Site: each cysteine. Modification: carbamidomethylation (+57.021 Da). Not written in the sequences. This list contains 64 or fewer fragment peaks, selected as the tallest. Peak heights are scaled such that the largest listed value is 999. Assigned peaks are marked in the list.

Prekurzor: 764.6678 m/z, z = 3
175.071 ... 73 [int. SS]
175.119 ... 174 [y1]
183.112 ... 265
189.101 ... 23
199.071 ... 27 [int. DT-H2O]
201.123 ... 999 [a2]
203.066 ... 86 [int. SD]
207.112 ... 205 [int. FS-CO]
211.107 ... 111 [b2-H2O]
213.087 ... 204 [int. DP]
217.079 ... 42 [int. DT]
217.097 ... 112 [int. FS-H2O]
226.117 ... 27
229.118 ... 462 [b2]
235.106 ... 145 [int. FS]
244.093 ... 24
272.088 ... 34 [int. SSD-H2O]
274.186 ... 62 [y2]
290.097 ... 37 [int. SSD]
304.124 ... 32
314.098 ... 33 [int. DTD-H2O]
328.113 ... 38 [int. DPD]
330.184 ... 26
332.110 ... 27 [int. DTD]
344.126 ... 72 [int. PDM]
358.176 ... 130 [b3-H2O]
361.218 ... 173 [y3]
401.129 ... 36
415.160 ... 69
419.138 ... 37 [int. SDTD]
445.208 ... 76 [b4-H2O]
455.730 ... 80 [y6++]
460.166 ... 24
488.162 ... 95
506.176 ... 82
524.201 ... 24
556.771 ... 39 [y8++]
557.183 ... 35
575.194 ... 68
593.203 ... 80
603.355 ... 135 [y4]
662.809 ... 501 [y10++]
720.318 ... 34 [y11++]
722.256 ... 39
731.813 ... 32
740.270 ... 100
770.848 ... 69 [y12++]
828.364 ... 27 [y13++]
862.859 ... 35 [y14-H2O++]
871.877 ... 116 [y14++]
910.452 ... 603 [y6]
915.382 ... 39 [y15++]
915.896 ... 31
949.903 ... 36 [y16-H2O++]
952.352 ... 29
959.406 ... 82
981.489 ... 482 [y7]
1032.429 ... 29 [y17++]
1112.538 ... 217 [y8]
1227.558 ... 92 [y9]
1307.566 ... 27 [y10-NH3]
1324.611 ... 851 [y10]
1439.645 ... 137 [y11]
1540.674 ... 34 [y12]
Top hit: EVFSSSDTDPDMAFCK[GG]SVR
Estimated probability: 0.99
Modified residues: a diglycine remnant of ubiquitin on K16
Molecular formula: C95H146N26O36S2
Calculated monoisotopic mass: 2290.9834 Da
Intensity explained: 85%
Source protein: Multifunctional procollagen lysine hydroxylase and glycosyltransferase LH3 (Plod3, Q9R0E1)
Position in protein: 483-501
Species: Mus musculus

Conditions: Sample from Mus musculus. Conditions of this sample: material: macrophages; treatment: lipopolysaccharide; extract: K-ε-GG ubiquitin remnant peptide enrichment. The peptides come from proteins digested with trypsin. Precursors were fragmented using HCD; instrument: Q Exactive.